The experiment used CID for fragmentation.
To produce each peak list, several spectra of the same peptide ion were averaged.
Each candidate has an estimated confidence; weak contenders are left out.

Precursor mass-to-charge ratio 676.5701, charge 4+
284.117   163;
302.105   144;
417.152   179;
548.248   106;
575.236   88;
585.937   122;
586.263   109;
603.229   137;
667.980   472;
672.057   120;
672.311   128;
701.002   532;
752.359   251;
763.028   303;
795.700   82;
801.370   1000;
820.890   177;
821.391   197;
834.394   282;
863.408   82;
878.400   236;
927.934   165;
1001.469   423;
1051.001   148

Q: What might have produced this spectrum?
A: DSVDWVFVDHPSYHRPGNLYGDK, near certain, 99%

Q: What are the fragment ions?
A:
284.117	b3-H2O
302.105	internal DW
417.152	b4
548.248	internal DWVF
575.236	a5
585.937	y15³⁺
586.263	y15³⁺ M+1
603.229	b5
667.980	y17³⁺
672.057	precursor-H2O⁴⁺
672.311	precursor-H2O⁴⁺ M+1
701.002	y18³⁺
752.359	y13²⁺
763.028	y19³⁺
795.700	b20³⁺
801.370	y20³⁺
820.890	y14²⁺
821.391	y14²⁺ M+1
834.394	y21³⁺
863.408	y8
878.400	y15²⁺
927.934	y16²⁺
1001.469	y17²⁺
1051.001	y18²⁺

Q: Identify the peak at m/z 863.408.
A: m/z 863.408 is y8: the last 8 residues (PGNLYGDK), charge 1+.

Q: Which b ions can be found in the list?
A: b4, b5 and b20.